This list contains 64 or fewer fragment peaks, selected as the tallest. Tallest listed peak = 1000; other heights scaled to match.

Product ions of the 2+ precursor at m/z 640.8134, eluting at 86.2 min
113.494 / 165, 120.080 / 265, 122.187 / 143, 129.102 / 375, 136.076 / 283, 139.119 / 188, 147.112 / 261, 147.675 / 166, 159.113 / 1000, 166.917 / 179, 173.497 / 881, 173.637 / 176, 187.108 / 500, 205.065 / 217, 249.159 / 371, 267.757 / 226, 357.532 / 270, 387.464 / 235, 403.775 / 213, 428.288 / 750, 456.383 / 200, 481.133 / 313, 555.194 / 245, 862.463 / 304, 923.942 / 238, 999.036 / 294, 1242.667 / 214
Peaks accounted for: 129.102 -> y1-H2O, 136.076 -> Imm-Y, 147.112 -> y1, 159.113 -> a2, 187.108 -> b2, 428.288 -> y4, 862.463 -> y8
Match: SVAC[Carboxymethyl]DVGYPALK, fairly confident, 90%
Share of listed intensity explained: 40% | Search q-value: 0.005 | From protein: Integrin alpha-2 (ITGA2, P17301) | Organism: Homo sapiens | Observed mass: 1279.612 Da

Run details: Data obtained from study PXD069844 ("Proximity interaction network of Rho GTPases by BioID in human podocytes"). The material is from Homo sapiens. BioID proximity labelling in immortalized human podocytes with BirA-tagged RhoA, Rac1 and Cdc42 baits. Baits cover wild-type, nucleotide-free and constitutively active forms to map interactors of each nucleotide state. Conditions of this sample: material: immortalized podocytes, streptavidin pulldown. Digestion protease: trypsin. Acquisition was done on Orbitrap Fusion.